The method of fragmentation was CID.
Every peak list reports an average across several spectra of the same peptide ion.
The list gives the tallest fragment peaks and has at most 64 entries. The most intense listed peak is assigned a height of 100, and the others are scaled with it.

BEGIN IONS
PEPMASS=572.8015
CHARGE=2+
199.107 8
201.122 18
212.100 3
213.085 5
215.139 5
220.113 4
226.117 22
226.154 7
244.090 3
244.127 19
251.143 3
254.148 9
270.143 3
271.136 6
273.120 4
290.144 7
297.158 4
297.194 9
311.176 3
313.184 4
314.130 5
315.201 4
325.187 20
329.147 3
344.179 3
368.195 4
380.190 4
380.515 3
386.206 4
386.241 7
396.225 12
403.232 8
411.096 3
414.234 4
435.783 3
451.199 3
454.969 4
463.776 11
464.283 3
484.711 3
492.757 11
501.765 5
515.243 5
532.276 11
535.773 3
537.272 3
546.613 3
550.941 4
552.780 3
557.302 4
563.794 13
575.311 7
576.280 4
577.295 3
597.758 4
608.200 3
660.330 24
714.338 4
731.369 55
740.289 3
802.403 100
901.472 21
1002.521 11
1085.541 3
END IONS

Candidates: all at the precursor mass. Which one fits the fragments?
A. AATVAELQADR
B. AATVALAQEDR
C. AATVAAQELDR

C.

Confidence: firm, 99%
Peak annotations: 802.403 y7; 731.369 y6; 660.330 y5; 226.117 b3-H2O; 901.472 y8; 325.187 b4-H2O; 244.127 b3; 201.122 internal-TV; 563.794 p-H2O++; 396.225 b5-H2O; 532.276 y4; 1002.521 y9; 492.757 y9-H2O++; 403.232 y3; 290.144 y2; 386.241 a5; 271.136 internal-AAQ; 515.243 y4-NH3; 501.765 y9++; 273.120 y2-NH3; 714.338 y6-NH3; 386.206 y3-NH3; 414.234 b5; 537.272 y10++; 329.147 internal-AQE